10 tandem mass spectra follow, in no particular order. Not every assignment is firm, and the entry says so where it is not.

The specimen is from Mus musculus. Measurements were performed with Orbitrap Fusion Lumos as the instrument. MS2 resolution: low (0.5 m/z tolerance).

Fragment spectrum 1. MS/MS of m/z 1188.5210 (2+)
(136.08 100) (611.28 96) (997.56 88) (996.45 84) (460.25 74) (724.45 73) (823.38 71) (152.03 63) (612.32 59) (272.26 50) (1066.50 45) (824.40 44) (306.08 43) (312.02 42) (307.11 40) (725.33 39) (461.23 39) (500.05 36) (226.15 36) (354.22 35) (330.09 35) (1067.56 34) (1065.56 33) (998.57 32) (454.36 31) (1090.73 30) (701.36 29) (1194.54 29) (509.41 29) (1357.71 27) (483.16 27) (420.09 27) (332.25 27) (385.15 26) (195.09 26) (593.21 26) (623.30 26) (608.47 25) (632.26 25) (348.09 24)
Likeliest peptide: not identified

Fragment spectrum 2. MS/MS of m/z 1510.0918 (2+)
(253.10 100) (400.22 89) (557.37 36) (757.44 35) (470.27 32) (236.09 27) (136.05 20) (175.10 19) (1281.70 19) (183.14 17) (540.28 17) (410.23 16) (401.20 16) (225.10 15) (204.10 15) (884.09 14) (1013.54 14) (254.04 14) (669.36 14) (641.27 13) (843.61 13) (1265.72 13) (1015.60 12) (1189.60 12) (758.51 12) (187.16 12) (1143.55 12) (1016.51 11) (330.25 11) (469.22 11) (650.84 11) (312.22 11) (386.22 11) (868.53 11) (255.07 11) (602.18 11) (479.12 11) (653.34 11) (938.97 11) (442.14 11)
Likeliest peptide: no confident match

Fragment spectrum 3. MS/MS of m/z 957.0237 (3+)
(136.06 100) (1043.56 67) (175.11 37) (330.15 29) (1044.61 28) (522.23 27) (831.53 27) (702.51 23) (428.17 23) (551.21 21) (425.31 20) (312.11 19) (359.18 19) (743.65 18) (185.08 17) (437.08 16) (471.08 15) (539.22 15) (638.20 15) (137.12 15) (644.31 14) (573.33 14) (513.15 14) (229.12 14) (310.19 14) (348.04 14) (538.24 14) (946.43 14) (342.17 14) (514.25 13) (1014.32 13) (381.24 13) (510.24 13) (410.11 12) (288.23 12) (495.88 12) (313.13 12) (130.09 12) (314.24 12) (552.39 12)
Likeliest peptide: unassigned

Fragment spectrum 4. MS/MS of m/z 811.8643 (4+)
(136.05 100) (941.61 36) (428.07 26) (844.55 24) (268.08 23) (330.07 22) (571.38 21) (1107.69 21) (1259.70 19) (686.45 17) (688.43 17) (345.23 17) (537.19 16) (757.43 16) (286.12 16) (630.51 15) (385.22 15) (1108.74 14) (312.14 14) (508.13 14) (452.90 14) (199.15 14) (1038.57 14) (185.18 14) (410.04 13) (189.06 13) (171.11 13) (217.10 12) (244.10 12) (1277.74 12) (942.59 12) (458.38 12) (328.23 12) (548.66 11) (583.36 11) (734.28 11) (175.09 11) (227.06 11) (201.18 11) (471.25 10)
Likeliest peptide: no peptide assigned

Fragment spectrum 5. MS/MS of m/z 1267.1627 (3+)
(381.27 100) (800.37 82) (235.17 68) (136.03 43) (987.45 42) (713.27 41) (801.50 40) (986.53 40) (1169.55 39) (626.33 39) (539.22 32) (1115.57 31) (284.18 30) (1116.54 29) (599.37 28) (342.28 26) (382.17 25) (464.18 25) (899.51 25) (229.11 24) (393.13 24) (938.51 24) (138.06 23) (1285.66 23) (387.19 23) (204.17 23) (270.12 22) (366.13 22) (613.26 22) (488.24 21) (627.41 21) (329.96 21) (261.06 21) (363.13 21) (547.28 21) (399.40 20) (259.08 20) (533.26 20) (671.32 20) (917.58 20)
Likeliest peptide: none found

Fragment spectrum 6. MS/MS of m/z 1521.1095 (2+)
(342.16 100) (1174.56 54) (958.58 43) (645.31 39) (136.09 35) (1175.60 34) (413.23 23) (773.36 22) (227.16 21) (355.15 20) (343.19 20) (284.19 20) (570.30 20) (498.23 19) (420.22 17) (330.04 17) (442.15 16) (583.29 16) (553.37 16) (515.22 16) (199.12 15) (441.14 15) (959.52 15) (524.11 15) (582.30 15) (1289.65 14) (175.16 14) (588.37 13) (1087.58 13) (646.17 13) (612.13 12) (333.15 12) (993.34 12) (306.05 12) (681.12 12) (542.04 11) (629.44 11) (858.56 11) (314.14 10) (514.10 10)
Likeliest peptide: none found

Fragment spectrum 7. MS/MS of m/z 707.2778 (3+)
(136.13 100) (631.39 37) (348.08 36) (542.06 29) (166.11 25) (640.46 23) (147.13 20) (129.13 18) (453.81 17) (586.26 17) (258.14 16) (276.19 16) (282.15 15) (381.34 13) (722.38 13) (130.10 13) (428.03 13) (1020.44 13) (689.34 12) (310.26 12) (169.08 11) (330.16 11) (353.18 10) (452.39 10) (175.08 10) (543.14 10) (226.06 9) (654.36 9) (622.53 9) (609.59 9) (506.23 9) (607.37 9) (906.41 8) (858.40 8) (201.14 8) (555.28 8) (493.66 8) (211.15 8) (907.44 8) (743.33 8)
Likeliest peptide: APLVASDSSSSGGS[+79.9663]DSEDDEK
Chance of being right: 0.60
Alternatives: APLVASDSSSS[+79.9663]GGSDSEDDEK (0.10); APLVASDSSS[+79.9663]SGGSDSEDDEK (0.10); APLVASDSSSSGGSDS[+79.9663]EDDEK (0.05)
These differ only in where the modification sits.
Peak assignments (first sequence):
(136.13 100)(?) (631.39 37)(?) (348.08 36)(?) (542.06 29)(?) (166.11 25)(?) (640.46 23)(?) (147.13 20)(y1) (129.13 18)(y1-H2O) (453.81 17)(y8-H3PO4²⁺) (586.26 17)(?) (258.14 16)(y2-H2O) (276.19 16)(y2) (282.15 15)(b3) (381.34 13)(b4) (722.38 13)(y6) (130.10 13)(?) (428.03 13)(?) (1020.44 13)(y10-H3PO4) (689.34 12)(?) (310.26 12)(?) (169.08 11)(b2) (330.16 11)(?) (353.18 10)(?) (452.39 10)(b5) (175.08 10)(?) (543.14 10)(?) (226.06 9)(?) (654.36 9)(b7) (622.53 9)(?) (609.59 9)(?) (506.23 9)(y4) (607.37 9)(?) (906.41 8)(y8-H3PO4) (858.40 8)(?) (201.14 8)(?) (555.28 8)(?) (493.66 8)(?) (211.15 8)(?) (907.44 8)(?) (743.33 8)(b16²⁺)

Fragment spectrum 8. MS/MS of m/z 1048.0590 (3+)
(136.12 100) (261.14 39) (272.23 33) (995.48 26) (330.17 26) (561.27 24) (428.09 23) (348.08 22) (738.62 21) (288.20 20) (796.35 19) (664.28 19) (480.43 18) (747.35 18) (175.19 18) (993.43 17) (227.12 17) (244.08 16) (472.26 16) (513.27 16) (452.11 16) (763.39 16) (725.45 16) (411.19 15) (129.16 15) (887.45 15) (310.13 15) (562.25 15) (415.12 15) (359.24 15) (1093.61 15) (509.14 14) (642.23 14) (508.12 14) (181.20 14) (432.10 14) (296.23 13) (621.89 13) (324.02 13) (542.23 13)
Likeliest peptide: no reliable match

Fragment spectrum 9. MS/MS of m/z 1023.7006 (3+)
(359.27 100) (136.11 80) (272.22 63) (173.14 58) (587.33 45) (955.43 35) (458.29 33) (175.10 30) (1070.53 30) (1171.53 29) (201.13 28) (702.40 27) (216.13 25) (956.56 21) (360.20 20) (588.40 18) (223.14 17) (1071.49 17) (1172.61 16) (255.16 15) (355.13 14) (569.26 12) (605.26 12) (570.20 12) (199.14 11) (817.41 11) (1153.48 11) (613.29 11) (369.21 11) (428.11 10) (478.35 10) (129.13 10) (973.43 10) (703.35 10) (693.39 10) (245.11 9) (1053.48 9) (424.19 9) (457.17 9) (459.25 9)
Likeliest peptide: unidentified

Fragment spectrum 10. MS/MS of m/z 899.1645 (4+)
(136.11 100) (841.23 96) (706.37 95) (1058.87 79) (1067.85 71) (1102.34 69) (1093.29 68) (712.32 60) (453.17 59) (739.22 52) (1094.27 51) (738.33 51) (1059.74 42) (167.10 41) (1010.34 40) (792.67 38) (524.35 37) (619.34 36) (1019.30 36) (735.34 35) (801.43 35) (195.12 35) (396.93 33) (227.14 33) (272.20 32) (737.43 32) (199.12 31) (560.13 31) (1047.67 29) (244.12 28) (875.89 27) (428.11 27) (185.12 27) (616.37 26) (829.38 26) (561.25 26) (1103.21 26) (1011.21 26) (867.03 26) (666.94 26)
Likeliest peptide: unidentified